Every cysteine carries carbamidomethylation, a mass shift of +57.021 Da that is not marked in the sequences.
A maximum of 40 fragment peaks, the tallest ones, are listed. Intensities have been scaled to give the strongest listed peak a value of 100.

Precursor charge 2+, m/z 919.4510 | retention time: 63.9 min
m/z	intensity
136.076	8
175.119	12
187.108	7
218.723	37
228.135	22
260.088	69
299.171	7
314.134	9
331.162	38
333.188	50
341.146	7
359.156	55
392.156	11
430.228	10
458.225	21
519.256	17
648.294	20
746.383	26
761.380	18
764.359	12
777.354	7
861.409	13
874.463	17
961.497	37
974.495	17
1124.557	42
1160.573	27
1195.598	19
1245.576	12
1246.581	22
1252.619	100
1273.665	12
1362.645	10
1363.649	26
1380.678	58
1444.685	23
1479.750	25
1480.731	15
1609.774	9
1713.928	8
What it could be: {"SGDVVQGAYSLIEADGTR": "confident"}
Mods: none | Formula: C77H124N22O30 | Calculated mass: 1836.8854 Da | Explained intensity: 68% | Backbone bonds with an ion: 13 of 17 | Source protein: Cuticular protein 64Aa (Cpr64Aa, Q9VZG2) | Residues: 82-99
Ions assigned:
175.119: y_1
333.188: y_3
519.256: y_5
648.294: y_6
761.380: y_7
874.463: y_8
961.497: y_9
1124.557: y_10
1195.598: y_11
1252.619: y_12
1380.678: y_13
1479.750: y_14
260.088: b_3
359.156: b_4
458.225: b_5
1363.649: y_13-NH3
341.146: b_4-H2O
331.162: a_4
430.228: a_5
136.076: imm(Y)
Further peaks fit a co-eluting peptide: VQATYLWIDGTGENIR, charge 2, m/z 918.47; its peaks: b_2 228.135, b_3 299.171, y_7 746.383, y_8 861.409, y_9 974.495, y_10 1160.573

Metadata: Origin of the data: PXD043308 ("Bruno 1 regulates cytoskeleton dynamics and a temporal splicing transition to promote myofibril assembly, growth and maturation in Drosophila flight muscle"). The analysed material came from Drosophila melanogaster. The sample: material: flight muscle. Proteins were digested with trypsin. Instrument = Q Exactive HF; fragmentation = HCD.